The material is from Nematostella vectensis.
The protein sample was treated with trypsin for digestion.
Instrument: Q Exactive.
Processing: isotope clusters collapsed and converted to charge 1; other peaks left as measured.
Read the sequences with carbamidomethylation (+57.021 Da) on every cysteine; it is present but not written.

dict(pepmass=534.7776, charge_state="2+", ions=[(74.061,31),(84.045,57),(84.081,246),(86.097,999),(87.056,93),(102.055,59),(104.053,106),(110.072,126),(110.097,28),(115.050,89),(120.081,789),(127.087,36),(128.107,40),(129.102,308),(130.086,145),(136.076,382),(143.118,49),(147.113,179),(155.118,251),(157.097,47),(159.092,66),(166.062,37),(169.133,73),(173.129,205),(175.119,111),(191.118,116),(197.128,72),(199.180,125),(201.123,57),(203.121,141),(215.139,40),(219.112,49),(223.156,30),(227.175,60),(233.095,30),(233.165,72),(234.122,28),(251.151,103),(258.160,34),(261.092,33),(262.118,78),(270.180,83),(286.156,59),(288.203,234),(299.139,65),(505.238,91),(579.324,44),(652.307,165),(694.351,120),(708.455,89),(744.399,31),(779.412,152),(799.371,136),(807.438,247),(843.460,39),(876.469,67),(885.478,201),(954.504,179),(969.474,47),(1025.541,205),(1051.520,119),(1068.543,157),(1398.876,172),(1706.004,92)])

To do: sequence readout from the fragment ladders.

Precursor (2+) at m/z 534.7776: neutral mass 1067.541 Da.

The y-ion series, read from the C-terminus, with a start of 19.018 (water plus a proton):
y1 147.113: +128.095 = K
y? 579.324: +432.211 = an unassigned stretch
y? 694.351: +115.027 = D
y? 807.438: +113.087 = L/I
y? 954.504: +147.066 = F
Going from the last y ion to the whole peptide (MH+): 114.04 = a mass that would fit N, or G + G

b series (read from the N-terminus; start 1.007, a proton):
b? 115.050: +114.043 = a mass that would fit N, or G + G
b? 262.118: +147.068 = F

So far the sequence reads <gap 114.043>FLD<gap 432.211>K, with masses in place of the unread parts. L = Leu or Ile.

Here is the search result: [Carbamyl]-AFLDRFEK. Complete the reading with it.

114.043 Da is [Carbamyl]-A, whose residues add up to 114.043.
432.211 Da is RFE, whose residues add up to 432.212.
The peptide's calculated mass is 1067.540 Da.

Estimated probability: 0.85
Ions assigned: 84.045: imm E-H2O, 84.081: imm K-NH3, 86.097: imm L/I, 87.056: a(1)+, 102.055: imm E, 115.050: b(1)+, 120.081: imm F, 129.102: y(1)-H2O+, 130.086: y(1)-NH3+, 147.113: y(1)+, 234.122: a(2)+, 262.118: b(2)+, 579.324: y(4)+, 694.351: y(5)+, 807.438: y(6)+, 954.504: y(7)+, 1068.543: p+